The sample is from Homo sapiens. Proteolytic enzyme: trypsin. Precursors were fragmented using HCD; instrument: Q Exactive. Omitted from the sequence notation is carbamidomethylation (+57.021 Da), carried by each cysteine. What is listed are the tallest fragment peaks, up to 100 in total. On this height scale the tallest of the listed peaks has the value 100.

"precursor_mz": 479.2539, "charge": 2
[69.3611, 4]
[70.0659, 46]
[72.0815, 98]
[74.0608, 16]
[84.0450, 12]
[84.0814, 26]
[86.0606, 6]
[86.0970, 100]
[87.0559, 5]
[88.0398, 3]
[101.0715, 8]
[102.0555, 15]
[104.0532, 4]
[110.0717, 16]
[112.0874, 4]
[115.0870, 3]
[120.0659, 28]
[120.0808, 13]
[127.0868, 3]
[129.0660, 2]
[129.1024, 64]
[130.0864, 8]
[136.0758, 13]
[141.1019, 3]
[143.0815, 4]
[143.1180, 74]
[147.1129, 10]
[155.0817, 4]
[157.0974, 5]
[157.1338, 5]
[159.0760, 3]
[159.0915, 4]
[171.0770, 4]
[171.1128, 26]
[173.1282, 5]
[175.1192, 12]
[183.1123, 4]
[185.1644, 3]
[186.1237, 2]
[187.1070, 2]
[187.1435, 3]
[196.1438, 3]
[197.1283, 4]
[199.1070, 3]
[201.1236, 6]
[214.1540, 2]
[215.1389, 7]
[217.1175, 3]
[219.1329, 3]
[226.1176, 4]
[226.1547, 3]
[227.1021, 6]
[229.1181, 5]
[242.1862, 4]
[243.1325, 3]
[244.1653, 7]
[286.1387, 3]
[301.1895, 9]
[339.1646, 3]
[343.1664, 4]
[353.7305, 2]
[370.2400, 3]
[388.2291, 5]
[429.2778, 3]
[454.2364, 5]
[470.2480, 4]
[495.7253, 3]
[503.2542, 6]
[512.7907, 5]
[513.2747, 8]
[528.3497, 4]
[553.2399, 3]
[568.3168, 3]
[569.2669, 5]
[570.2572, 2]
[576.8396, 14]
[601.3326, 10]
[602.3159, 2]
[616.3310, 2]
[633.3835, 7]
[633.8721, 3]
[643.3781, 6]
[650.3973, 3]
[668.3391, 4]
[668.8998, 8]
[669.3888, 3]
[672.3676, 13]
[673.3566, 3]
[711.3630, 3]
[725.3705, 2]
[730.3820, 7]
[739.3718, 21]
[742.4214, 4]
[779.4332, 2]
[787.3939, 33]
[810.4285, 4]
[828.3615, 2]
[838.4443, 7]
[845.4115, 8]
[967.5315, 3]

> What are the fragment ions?
| m/z | ion |
|---|---|
| 120.0659 | y1 +T |
| 219.1329 | y2 +V |
| 601.3326 | y5 +RPE |
| 672.3676 | y6 +A |
| 787.3939 | y7 +D |
| 171.1128 | b2 +GL |
| 286.1387 | b3 +D |
| 513.2747 | b5 +AR |
| 739.3718 | b7 +PE |
| 838.4443 | b8 +V |
| 102.0555 | y1-H2O |
| 201.1236 | y2-H2O |
| 339.1646 | b4-H2O |
| 143.1180 | a2 |
| 470.2480 | precursor-H2O++ |
| 199.1070 | internal PE-CO |
| 227.1021 | internal PE |
| 229.1181 | internal LD |
| 70.0659 | P immonium |
| 72.0815 | V immonium |
| 74.0608 | T immonium |
| 84.0450 | E-H2O immonium |
| 86.0970 | L/I immonium |
| 88.0398 | D immonium |
| 112.0874 | R-NH3 immonium |

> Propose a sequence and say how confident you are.
GLDARPEVT - high

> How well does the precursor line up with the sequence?
Against the calculated m/z of 479.2536, the error is +0.6 ppm.

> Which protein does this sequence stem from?
Cadherin-1 (CDH1, P12830), residues 775 to 783.